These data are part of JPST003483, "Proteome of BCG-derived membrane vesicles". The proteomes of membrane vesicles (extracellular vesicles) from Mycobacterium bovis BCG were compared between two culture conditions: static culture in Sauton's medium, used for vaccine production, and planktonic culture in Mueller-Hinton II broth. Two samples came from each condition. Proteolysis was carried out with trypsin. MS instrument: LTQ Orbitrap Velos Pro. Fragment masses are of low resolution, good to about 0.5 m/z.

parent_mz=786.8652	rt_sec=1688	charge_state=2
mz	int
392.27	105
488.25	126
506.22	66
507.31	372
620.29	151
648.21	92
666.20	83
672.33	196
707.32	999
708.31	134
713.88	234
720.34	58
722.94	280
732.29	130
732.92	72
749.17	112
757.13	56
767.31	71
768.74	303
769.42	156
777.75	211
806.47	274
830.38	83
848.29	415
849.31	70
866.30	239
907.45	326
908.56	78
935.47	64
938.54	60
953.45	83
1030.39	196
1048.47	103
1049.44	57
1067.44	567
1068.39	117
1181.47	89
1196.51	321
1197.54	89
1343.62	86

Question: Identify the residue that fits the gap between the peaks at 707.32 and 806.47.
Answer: Observed difference: 99.15. Matching residue: valine (V). Residue mass: 99.07.

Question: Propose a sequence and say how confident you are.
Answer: GATFEC[Carbamidomethyl]TVSIDGTSK (99%)

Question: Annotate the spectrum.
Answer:
- 392.27: y4
- 488.25: b5-H2O
- 506.22: b5
- 507.31: y5
- 620.29: y6
- 648.21: b6-H2O
- 666.20: b6
- 672.33: y12(2+)
- 707.32: y7
- 708.31: y7 M+1
- 722.94: y13(2+)
- 749.17: b7-H2O
- 767.31: b7
- 777.75: parent-H2O(2+)
- 806.47: y8
- 848.29: b8-H2O
- 849.31: b8-H2O M+1
- 866.30: b8
- 907.45: y9
- 908.56: y9 M+1
- 935.47: b9-H2O
- 953.45: b9
- 1048.47: b10-H2O
- 1067.44: y10
- 1068.39: y10 M+1
- 1181.47: b11
- 1196.51: y11
- 1197.54: y11 M+1
- 1343.62: y12

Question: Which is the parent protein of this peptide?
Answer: Uncharacterized protein Rv2091c (Rv2091c, P9WLJ5), residues 211 to 225.